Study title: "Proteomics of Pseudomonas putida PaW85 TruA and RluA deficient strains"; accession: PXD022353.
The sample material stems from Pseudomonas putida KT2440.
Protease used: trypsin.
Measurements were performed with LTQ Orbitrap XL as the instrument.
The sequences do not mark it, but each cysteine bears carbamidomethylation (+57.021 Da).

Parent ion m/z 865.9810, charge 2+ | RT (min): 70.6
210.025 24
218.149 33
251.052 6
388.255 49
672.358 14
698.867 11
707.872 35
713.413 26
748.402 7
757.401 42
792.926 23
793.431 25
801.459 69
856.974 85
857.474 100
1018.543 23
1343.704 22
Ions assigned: 218.149 -> y2 | 388.255 -> y4 | 713.413 -> y7 | 801.459 -> y14++ | 1018.543 -> b8 | 1343.704 -> b11 | 672.358 -> b11++ | 707.872 -> b12++ | 757.401 -> b13++ | 792.926 -> b14++ | 698.867 -> b12-H2O++ | 748.402 -> b13-H2O++ | 856.974 -> precursor-H2O++ | 857.474 -> precursor-NH3++ | 793.431 -> b14++ isotope
Ranked matches:
- EHRKPEQLPLDAVAK (prob. 90%)
Mods: none
Theoretical neutral mass: 1729.9475 Da
Error: -0.0 ppm
Explained intensity: 95%
Backbone bonds with an ion: 6 of 14
Protein match: Periplasmic chaperone PpiD (PP_2304, Q88KI6)
Location: 471-485
Precursor neutral mass: 1729.947 Da